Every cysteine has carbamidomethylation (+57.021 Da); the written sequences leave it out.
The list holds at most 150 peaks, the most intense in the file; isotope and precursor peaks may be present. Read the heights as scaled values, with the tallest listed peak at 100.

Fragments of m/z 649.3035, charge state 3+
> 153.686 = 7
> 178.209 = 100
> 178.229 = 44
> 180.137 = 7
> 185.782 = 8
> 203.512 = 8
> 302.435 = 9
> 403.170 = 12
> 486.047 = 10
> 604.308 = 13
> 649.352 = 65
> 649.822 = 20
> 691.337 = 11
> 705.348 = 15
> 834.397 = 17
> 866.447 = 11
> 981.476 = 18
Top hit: CSSK[+114.0429]STSLFETAWEAK (confidence 90%)
Chemical formula: C83H128N22O30S
Precursor error: -0.0 ppm
Share of listed intensity explained: 17%
Cleavages seen: 4 of 15
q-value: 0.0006
Protein: Kinetochore-associated protein 1 (KNTC1, P50748)
Species: Homo sapiens
Measured neutral mass: 1944.889 Da
Labelled peaks: y5 (604.308) | y6 (705.348) | y7 (834.397) | y8 (981.476)

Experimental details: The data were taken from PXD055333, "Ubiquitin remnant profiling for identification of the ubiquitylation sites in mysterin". The sample was prepared from Homo sapiens. The sample: strain: HEK293T; material: cells; genotype: mysterin RING finger mutant (H4014N) overexpression; extract: K-ε-GG ubiquitin remnant peptide enrichment. The sample was digested using trypsin. Fragment spectra were generated by HCD and measured on Orbitrap Fusion Lumos.